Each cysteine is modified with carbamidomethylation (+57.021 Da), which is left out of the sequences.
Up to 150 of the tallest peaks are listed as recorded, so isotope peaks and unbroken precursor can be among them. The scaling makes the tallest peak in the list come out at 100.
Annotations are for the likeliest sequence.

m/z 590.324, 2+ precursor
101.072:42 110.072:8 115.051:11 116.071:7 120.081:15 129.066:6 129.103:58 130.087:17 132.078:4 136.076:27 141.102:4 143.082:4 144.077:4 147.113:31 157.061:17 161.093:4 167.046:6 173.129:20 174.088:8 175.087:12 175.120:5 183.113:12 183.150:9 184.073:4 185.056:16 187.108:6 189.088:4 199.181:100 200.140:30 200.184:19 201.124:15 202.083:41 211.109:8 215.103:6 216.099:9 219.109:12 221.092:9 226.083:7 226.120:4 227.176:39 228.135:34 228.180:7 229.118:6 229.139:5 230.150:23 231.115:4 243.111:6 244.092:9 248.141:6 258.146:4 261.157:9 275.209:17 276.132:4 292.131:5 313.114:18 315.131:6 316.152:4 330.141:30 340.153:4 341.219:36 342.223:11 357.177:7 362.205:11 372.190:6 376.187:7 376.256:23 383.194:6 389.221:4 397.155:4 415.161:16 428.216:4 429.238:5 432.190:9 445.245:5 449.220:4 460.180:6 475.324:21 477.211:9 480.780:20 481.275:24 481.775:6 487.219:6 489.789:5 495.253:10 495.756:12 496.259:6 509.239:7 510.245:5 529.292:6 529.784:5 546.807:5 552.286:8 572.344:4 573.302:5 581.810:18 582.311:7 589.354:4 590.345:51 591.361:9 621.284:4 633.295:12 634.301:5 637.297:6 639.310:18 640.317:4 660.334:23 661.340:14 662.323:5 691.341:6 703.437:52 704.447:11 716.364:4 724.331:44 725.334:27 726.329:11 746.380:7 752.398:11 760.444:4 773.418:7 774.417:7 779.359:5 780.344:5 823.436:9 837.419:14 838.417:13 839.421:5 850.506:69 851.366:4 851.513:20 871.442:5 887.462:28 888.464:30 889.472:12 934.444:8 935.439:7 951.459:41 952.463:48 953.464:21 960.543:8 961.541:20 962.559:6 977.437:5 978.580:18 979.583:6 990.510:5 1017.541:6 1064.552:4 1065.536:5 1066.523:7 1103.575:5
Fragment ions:
* 147.113 = y1 +K
* 275.209 = y2 +K
* 376.256 = y3 +T
* 475.324 = y4 +V
* 703.437 = y6 +ID
* 850.506 = y7 +F
* 489.789 = y8^2+ +Q
* 546.807 = y9^2+ +N
* 202.083 = b2 +SN
* 330.141 = b3 +Q
* 477.211 = b4 +F
* 129.103 = y1-H2O
* 130.087 = y1-NH3
* 572.344 = y5-H2O
* 960.543 = y8-H2O
* 961.541 = y8-NH3
* 480.780 = y8-H2O^2+
* 481.275 = y8-NH3^2+
* 184.073 = b2-H2O
* 185.056 = b2-NH3
* 313.114 = b3-NH3
* 460.180 = b4-NH3
* 174.088 = a2
* 581.810 = p-NH3^2+
* 316.152 = internal DVT
* 376.187 = internal FID
* 389.221 = internal QFI
* 429.238 = internal IDVT
* 101.072 = imm Q
* 120.081 = imm F
* 481.775 = y8-NH3^2+ M+1
* 582.311 = p-NH3^2+ M+1
* 851.513 = y7 M+1
Peptide call: SNQFIDVTKK [0.99]
Calculated mass: 1178.6295 Da
Protein's organism: Plasmodium falciparum
Observed mass: 1178.633 Da
Order not fixed by the main ion series: I5-D6

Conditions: The sample is from Plasmodium falciparum 3D7. Sample conditions: strain: 3D7; material: gametocytes; extract: acid-extracted histones, in-gel digest. Protease for the digest: trypsin. Instrument of acquisition: Q Exactive Plus.